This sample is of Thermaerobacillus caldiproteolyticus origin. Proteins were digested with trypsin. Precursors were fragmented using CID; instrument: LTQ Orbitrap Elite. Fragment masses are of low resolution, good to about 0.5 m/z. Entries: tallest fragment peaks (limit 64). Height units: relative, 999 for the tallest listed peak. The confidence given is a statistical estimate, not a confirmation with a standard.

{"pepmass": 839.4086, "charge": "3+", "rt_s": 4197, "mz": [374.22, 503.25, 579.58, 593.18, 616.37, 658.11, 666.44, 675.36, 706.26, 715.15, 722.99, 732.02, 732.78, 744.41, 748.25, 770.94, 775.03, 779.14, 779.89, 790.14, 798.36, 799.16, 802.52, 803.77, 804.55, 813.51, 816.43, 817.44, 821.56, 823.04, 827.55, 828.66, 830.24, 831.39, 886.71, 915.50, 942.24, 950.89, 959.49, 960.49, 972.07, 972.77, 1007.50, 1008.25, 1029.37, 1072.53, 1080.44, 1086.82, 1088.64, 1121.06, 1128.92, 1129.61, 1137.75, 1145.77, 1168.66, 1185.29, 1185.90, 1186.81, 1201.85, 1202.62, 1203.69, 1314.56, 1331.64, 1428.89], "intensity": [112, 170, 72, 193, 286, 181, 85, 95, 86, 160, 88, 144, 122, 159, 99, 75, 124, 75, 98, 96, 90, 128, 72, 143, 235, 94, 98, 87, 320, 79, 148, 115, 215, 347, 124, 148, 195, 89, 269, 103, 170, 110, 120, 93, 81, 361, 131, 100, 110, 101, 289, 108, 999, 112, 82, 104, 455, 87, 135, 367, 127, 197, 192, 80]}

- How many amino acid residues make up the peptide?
  The peptide has 22 residues.

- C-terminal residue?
  K, that is, lysine.

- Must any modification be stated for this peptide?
  Negative.

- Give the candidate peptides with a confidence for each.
  1. IEDTDIERNVEGGEQSQLENLK - 99%

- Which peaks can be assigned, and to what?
  374.22 is y3, 503.25 is y4, 616.37 is y5, 666.44 is y12(2+), 744.41 is y6, 779.14 is b14(2+), 798.36 is b7-H2O, 816.43 is b7, 831.39 is y7, 915.50 is y16(2+), 950.89 is b17(2+), 959.49 is y8, 960.49 is y8 iso1, 972.07 is y17(2+), 1007.50 is b18(2+), 1029.37 is y18(2+), 1088.64 is y9, 1137.75 is y20(2+), 1185.90 is b21(2+), 1202.62 is y11, 1203.69 is y11 iso1, 1314.56 is b11, 1331.64 is y12

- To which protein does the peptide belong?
  Glutamate--tRNA ligase (gltX, A0A7V9Z9Y7), residues 43 to 64.